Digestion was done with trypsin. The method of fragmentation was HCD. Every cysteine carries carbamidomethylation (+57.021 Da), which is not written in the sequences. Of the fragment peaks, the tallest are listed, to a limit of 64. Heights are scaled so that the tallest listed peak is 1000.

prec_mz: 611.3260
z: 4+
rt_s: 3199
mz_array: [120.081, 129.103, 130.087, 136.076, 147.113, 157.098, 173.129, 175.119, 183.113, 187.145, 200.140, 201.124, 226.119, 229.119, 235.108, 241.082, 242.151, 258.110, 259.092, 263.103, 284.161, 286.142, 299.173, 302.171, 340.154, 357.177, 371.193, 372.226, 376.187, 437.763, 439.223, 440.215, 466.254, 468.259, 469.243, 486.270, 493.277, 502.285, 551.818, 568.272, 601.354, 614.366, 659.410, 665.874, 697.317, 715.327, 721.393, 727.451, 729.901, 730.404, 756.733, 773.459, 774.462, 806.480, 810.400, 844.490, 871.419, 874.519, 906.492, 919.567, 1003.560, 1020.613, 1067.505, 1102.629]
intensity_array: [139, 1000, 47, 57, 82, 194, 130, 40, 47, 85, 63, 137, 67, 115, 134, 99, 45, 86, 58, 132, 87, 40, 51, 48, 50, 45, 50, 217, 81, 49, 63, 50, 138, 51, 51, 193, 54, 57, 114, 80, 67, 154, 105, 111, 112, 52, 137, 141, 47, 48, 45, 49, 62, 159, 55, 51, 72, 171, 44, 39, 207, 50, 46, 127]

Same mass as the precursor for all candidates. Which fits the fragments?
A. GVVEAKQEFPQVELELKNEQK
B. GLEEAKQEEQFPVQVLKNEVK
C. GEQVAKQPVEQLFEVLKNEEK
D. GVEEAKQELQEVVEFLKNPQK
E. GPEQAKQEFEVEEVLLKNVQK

Candidate D. In terms of matched b and y ions, the counts are 2 for A, 1 for B, 2 for C, 17 for D and 1 for E.

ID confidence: firm, 99%
Fragment ions: 120.081 Imm-F; 129.103 a2; 130.087 y1-NH3; 147.113 y1; 157.098 b2; 200.140 int AK; 201.124 int VE-CO; 226.119 int PQ; 229.119 int VE; 241.082 int EE-H2O; 242.151 int LQ; 258.110 int QE; 259.092 int EE; 286.142 b3; 299.173 y5-NH3^2; 357.177 int QEV; 371.193 int QEL; 372.226 y3; 376.187 int VEF; 437.763 y7^2; 468.259 y4-H2O; 469.243 y4-NH3; 486.270 y4; 493.277 y8-H2O^2; 502.285 y8^2; 551.818 y9^2; 601.354 y10^2; 614.366 y5; 665.874 y11^2; 721.393 y12-NH3^2; 727.451 y6; 729.901 y12^2; 730.404 y12^2 13C; 871.419 b8; 874.519 y7; 906.492 y15-NH3^2; 1003.560 y8; 1102.629 y9